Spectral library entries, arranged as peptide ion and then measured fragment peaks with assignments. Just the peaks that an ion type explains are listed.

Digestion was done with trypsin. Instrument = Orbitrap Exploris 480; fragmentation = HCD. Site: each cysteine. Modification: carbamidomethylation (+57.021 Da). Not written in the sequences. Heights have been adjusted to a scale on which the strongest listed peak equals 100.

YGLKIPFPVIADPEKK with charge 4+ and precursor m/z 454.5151
m/z 120.081, h 84, ion imm F / m/z 129.102, h 76, ion y1-H2O
m/z 136.076, h 100, ion imm Y / m/z 147.113, h 21, ion y1
m/z 251.155, h 38, ion y4 2+ / m/z 275.208, h 26, ion y2
m/z 336.708, h 14, ion b6 2+ / m/z 498.791, h 20, ion y9 2+
m/z 501.304, h 77, ion y4 / m/z 575.356, h 36, ion b5
m/z 672.412, h 19, ion b6 / m/z 687.366, h 33, ion y6
m/z 800.452, h 51, ion y7 / m/z 819.476, h 23, ion b7
m/z 899.514, h 16, ion y8
Estimated probability: 0.99